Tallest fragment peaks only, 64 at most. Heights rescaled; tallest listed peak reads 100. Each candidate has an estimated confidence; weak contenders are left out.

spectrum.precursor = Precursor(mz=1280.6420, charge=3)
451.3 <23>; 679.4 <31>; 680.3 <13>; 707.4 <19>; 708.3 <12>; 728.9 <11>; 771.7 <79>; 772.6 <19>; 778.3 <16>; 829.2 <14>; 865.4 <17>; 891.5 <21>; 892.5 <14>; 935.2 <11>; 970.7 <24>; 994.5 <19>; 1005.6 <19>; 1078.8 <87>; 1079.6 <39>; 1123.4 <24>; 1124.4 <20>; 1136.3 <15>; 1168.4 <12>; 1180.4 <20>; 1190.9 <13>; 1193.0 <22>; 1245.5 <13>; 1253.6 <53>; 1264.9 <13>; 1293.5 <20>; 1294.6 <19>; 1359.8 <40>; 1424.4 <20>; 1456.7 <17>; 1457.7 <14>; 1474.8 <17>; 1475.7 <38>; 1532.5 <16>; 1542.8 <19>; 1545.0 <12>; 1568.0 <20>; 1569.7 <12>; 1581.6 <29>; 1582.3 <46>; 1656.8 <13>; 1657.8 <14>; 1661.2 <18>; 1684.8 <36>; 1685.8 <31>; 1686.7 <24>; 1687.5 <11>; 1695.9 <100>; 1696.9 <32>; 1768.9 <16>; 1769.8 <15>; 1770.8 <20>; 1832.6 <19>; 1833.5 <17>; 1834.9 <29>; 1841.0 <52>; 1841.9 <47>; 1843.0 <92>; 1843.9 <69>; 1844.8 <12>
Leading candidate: [+304.2071]-SEGEASEEGLYLDSEAVLDYVMTRPDLDK[+304.2071]
Probability: 0.99
Not ruled out: none
Modified residues: a TMTpro tag on the N-terminus and a TMTpro tag on K29
Chemical formula: C154[13C]14H265N35[15N]4O60S
Monoisotopic mass: 3838.8956 Da
Matched intensity: 40%
Backbone bonds with an ion: 17 of 28
Protein match: Protein ABHD13 (ABHD13, Q7L211)
Observed mass: 3838.904 Da
Interpreted peaks:
m/z 451.3: y1
m/z 679.4: y3
m/z 680.3: y3+i
m/z 707.4: b4
m/z 771.7: y10²⁺
m/z 778.3: b5
m/z 829.2: y11²⁺
m/z 865.4: b6
m/z 891.5: y5
m/z 892.5: y5+i
m/z 935.2: y13²⁺
m/z 970.7: y14²⁺
m/z 994.5: b7
m/z 1078.8: y16²⁺
m/z 1123.4: b8
m/z 1124.4: b8+i
m/z 1136.3: y17²⁺
m/z 1180.4: b9
m/z 1193.0: y18²⁺
m/z 1293.5: b10
m/z 1294.6: b10+i
m/z 1456.7: b11
m/z 1457.7: b11+i
m/z 1569.7: b12
m/z 1581.6: b26²⁺
m/z 1656.8: y11 or a13
m/z 1684.8: b13
m/z 1685.8: b13+i

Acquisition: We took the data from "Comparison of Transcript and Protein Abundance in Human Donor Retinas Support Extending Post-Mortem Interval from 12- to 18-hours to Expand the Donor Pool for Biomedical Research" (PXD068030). The sample was obtained from Homo sapiens. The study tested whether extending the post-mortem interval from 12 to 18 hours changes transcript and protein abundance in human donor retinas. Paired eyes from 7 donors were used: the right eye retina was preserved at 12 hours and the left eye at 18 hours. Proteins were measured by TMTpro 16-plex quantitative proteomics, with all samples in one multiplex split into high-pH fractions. Sample conditions: material: retina (macular punch inferior to fovea); mixed in multiplex: post-mortem interval 12 h and 18 h, 7 donors; fraction: high pH fraction 24% acetonitrile. The peptides result from digestion with trypsin. The spectra come from Orbitrap Eclipse, and fragmentation was by CID. Expect fragment mass errors of up to 0.5 m/z.